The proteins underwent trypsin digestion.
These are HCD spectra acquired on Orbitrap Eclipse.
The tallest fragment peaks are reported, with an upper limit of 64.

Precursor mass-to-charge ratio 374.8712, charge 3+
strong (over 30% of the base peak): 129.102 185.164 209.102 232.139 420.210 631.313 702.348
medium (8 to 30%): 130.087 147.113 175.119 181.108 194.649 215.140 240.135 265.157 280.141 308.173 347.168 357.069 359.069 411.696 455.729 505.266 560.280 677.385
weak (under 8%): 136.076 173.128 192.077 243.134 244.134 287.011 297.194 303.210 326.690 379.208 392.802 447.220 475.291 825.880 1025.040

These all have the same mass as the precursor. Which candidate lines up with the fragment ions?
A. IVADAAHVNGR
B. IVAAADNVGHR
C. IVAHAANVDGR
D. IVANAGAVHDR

Choice C, IVAHAANVDGR.

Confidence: 0.99
Ions assigned:
  702.348 y7
  232.139 y2
  420.210 y8^2
  209.102 internal AH
  185.164 a2
  631.313 y6
  347.168 y3
  308.173 internal VAH
  560.280 y5
  455.729 y9^2
  505.266 y10^2
  175.119 y1
  280.141 internal AHA
  411.696 y8-NH3^2
  181.108 internal AH-CO
  677.385 b7
  379.208 internal VAHA
  447.220 y9-NH3^2